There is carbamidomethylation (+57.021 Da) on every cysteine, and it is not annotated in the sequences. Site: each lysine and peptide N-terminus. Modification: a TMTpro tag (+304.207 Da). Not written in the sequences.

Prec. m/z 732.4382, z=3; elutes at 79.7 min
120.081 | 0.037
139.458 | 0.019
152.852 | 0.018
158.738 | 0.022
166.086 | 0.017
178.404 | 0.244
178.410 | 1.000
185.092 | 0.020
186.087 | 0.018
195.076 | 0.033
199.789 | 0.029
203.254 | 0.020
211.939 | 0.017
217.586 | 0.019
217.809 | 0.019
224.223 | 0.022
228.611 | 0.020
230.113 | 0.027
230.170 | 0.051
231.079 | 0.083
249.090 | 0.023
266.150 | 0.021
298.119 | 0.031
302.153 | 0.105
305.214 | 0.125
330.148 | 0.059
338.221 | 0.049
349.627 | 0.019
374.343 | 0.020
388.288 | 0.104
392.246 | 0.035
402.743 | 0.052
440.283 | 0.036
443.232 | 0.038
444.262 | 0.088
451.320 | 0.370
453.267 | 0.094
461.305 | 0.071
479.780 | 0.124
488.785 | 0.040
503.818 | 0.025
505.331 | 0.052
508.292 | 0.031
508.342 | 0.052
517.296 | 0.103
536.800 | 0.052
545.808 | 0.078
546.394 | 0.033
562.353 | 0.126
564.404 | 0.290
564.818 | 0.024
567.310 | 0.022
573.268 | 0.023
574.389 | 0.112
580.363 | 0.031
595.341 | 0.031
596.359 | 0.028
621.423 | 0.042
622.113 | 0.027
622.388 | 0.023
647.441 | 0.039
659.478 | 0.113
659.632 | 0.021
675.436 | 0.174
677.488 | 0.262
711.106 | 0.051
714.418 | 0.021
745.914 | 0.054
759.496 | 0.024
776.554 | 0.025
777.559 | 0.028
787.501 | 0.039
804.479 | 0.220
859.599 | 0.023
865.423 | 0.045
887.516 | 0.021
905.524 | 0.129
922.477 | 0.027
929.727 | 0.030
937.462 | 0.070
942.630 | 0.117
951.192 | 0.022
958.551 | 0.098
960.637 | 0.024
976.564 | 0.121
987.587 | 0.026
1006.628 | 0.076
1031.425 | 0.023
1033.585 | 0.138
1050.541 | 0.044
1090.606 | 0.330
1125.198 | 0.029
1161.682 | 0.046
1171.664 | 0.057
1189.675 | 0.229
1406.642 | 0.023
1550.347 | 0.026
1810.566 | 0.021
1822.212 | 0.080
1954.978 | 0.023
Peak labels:
mz,ion
451.32,y(1)
564.40,y(2)
677.49,y(3)
1006.63,y(6)
503.82,y(6)^2+
392.25,b(1)
505.33,b(2)
562.35,b(3)
675.44,b(4)
804.48,b(5)
905.52,b(6)
976.56,b(7)
1033.59,b(8)
1090.61,b(9)
1189.68,b(10)
546.39,y(2)-H2O
659.48,y(3)-H2O
887.52,b(6)-H2O
958.55,b(7)-H2O
1171.66,b(10)-H2O
647.44,a(4)
1161.68,a(10)
186.09,internal AGG
230.11,internal TAG
330.15,internal MTP
443.23,internal MTPL
305.21,intact tag
Potential peptides:
#1 SLGIETAGGVMTPLIK (confidence 99%)
Modified residues: only the fixed ones | Chemical formula: C86[13C]14H173N19[15N]4O28S | Backbone bonds with an ion: 13 of 15 | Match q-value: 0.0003 | Protein match: Heat shock-related 70 kDa protein 2 (HSPA2, P54652) | Protein positions: 403-418 | Species: Homo sapiens | Order not fixed by the main ion series: M11-P13

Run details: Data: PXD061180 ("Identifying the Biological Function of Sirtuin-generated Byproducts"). The material is from Homo sapiens. Sample details: strain: HCT116; material: cell lysate; extract: soluble fraction after 48-58 °C heat gradient; multiplexed treatments: water control, O-acetyl-ADP-ribose, ADP-ribose, nicotinamide, NAD, AMP (1 mM each). The sample was digested using trypsin. Mass spectrometer Orbitrap Fusion Lumos, fragmentation HCD.